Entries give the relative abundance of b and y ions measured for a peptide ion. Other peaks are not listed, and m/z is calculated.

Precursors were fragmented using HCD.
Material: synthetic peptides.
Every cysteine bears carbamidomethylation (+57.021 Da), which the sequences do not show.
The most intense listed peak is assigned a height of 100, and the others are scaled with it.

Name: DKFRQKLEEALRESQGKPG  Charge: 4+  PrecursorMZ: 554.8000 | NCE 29
- 173.09 <100> y2
- 682.04 <50> b17^3+
- 458.77 <29> b7^2+
- 658.36 <29> y17^3+
- 521.79 <21> y10^2+
- 548.63 <21> b13^3+
- 650.83 <21> y12^2+
- 402.23 <14> b6^2+
- 523.29 <14> b8^2+
- 586.31 <14> y11^2+
- 707.37 <14> y13^2+
- 958.50 <14> b16^2+
- 244.13 <7> b2
- 587.81 <7> b9^2+
- 609.33 <7> y16^3+
- 620.33 <7> b15^3+
- 639.34 <7> b16^3+
- 675.36 <7> b5

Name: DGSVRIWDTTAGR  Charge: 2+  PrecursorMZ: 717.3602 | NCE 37
- 659.85 <100> y12^2+
- 505.27 <67> y5
- 929.45 <40> b8
- 806.38 <30> y7
- 919.46 <25> y8
- 814.42 <23> b7
- 175.12 <22> y1
- 260.09 <13> b3
- 620.30 <12> y6
- 515.26 <8> b5
- 1259.60 <5> b12
- 232.14 <4> y2
- 303.18 <4> y3
- 404.23 <4> y4
- 1030.50 <4> b9
- 1131.54 <4> b10
- 1202.58 <4> b11
- 173.06 <3> b2
- 359.16 <3> b4
- 628.34 <3> b6
- 538.29 <1> y9^2+
- 587.82 <1> y10^2+

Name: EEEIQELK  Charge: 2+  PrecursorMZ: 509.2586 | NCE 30
- 517.30 <100> y4
- 759.42 <78> y6
- 630.38 <69> y5
- 260.20 <57> y2
- 147.11 <54> y1
- 389.24 <43> y3
- 259.09 <16> b2
- 888.47 <10> y7
- 315.69 <7> y5^2+
- 388.14 <6> b3
- 259.15 <2> y4^2+

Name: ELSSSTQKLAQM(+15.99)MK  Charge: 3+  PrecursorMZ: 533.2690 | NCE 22
- 678.34 <100> y12^2+
- 591.30 <39> y10^2+
- 634.82 <38> y11^2+
- 547.79 <19> y9^2+
- 624.28 <17> y5
- 553.25 <14> y4
- 243.13 <9> b2
- 433.24 <5> y7^2+
- 425.19 <4> y3
- 497.26 <4> y8^2+
- 734.88 <3> y13^2+
- 737.37 <3> y6
- 147.11 <2> y1
- 312.65 <2> y5^2+
- 660.83 <2> b12^2+
- 369.19 <1> y6^2+

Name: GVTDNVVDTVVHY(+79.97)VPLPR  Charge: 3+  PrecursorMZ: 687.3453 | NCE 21
- 952.47 <100> y16^2+
- 737.88 <89> y12^2+
- 901.95 <34> y15^2+
- 844.43 <28> y14^2+
- 688.34 <21> y11^2+
- 787.41 <19> y13^2+
- 157.10 <15> b2
- 586.28 <10> b6
- 258.14 <8> b3
- 482.31 <7> y4
- 630.83 <5> y10^2+
- 272.17 <3> y2
- 373.17 <3> b4
- 487.21 <3> b5
- 943.46 <3> b17^2+
- 530.77 <2> y8^2+
- 580.30 <2> y9^2+
- 685.35 <2> b7
- 789.86 <2> b14^2+

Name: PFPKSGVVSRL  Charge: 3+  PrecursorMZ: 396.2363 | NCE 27
- 471.79 <100> y9^2+
- 717.43 <65> y7
- 545.32 <44> y10^2+
- 474.30 <40> y4
- 423.26 <26> y8^2+
- 375.24 <23> y3
- 245.13 <22> b2
- 630.39 <19> y6
- 132.10 <14> y1
- 845.52 <13> y8
- 573.37 <8> y5
- 713.40 <6> b7
- 288.20 <4> y2
- 237.66 <3> y4^2+
- 528.30 <3> b10^2+

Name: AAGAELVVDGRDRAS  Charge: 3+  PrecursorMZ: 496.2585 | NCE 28
- 672.85 <100> y13^2+
- 608.82 <27> y11^2+
- 544.30 <19> y10^2+
- 708.37 <14> y14^2+
- 143.08 <12> b2
- 487.75 <11> y9^2+
- 644.34 <11> y12^2+
- 331.17 <8> y6^2+
- 200.10 <7> b3
- 438.22 <4> y8^2+
- 271.14 <2> b4
- 333.19 <2> y3
- 612.34 <2> b7
- 661.34 <2> y6
- 388.69 <1> y7^2+

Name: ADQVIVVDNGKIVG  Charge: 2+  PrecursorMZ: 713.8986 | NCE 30
- 315.13 <100> b3
- 414.20 <77> b4
- 900.51 <35> y9
- 527.28 <32> b5
- 1013.60 <27> y10
- 626.35 <22> b6
- 801.45 <22> y8
- 1252.69 <20> b12
- 175.11 <17> y2
- 187.07 <14> b2
- 702.38 <14> y7
- 725.42 <8> b7
- 1112.67 <8> y11
- 587.35 <7> y6
- 1139.61 <7> b11
- 473.31 <5> y5
- 1011.51 <5> b10
- 416.29 <4> y4
- 288.19 <2> y3

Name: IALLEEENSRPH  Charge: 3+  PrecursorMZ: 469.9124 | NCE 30
- 185.13 <100> b2
- 997.43 <83> y8
- 868.39 <77> y7
- 555.76 <74> y9^2+
- 739.35 <54> y6
- 499.22 <49> y8^2+
- 612.30 <45> y10^2+
- 610.31 <42> y5
- 647.82 <35> y11^2+
- 253.13 <34> y2
- 298.21 <25> b3
- 496.26 <24> y4
- 1110.52 <21> y9
- 434.70 <17> y7^2+
- 156.08 <13> y1
- 409.23 <11> y3
- 370.18 <5> y6^2+
- 305.66 <3> y5^2+

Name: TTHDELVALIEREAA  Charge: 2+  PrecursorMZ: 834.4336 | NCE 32
- 872.48 <100> y8
- 971.55 <83> y9
- 733.39 <81> y13^2+
- 1328.71 <71> y12
- 584.23 <54> b5
- 1213.68 <49> y11
- 1084.64 <47> y10
- 801.45 <44> y7
- 688.36 <36> y6
- 697.32 <29> b6
- 340.16 <27> b3
- 455.19 <27> b4
- 796.38 <25> b7
- 575.28 <22> y5
- 867.42 <18> b8
- 789.91 <16> b14^2+
- 446.24 <15> y4
- 754.39 <10> b13^2+
- 980.50 <9> b9
- 1465.76 <8> y13

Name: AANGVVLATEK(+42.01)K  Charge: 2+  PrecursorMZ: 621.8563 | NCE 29
- 830.50 <100> y7
- 731.43 <53> y6
- 618.35 <34> y5
- 314.15 <27> b4
- 547.31 <25> y4
- 147.11 <20> y1
- 317.22 <18> y2
- 413.21 <16> b5
- 986.59 <16> y9
- 143.08 <13> b2
- 257.12 <9> b3
- 929.57 <9> y8
- 926.49 <7> b10
- 1100.63 <7> y10
- 446.26 <6> y3
- 512.28 <6> b6

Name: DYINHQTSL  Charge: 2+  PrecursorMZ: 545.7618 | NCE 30
- 279.10 <100> b2
- 219.13 <95> y2
- 132.10 <67> y1
- 812.43 <62> y7
- 699.34 <49> y6
- 872.39 <45> b7
- 771.34 <34> b6
- 585.30 <22> y5
- 959.42 <21> b8
- 110.07 <14> imm H
- 643.28 <12> b5
- 392.18 <10> b3
- 436.70 <9> b7^2+
- 448.24 <7> y4
- 506.22 <6> b4
- 320.18 <5> y3
- 406.72 <5> y7^2+

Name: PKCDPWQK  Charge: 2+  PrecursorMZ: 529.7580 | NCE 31
- 558.30 <100> y4
- 501.21 <65> b4
- 833.36 <65> y6
- 226.15 <37> b2
- 481.23 <29> y7^2+
- 961.46 <18> y7
- 147.11 <16> y1
- 275.17 <14> y2
- 912.40 <12> b7
- 784.34 <11> b6
- 386.19 <10> b3
- 673.33 <9> y5
- 456.71 <7> b7^2+
- 461.25 <5> y3
- 392.68 <4> b6^2+
- 598.27 <2> b5